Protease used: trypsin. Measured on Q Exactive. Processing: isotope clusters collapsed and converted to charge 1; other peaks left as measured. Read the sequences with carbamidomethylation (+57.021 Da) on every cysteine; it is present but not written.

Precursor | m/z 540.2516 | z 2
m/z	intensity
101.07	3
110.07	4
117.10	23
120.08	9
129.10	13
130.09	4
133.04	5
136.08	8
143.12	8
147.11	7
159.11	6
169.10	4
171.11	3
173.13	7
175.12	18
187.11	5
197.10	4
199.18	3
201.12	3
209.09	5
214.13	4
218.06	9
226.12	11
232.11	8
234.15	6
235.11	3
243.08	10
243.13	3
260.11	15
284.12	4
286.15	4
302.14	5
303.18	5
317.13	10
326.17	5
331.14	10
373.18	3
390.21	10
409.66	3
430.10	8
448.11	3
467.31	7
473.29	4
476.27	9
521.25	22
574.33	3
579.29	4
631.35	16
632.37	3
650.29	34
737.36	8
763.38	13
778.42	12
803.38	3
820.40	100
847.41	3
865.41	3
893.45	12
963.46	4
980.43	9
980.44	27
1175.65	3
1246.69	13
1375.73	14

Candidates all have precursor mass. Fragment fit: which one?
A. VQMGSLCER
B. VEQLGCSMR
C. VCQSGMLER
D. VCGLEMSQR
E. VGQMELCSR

Answer: D

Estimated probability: 0.99
Identified fragments: 101.07 is immonium Q, 133.04 is immonium C(cam), 143.12 is internal-GL-CO, 171.11 is internal-GL, 175.12 is y1, 218.06 is internal-CG, 232.11 is a2, 243.13 is internal-LE, 260.11 is b2, 286.15 is y2-NH3, 303.18 is y2, 317.13 is b3, 331.14 is internal-CGL, 373.18 is y3-NH3, 390.21 is y3, 521.25 is y4, 650.29 is y5, 763.38 is y6, 803.38 is y7-NH3, 820.40 is y7, 980.43 is y8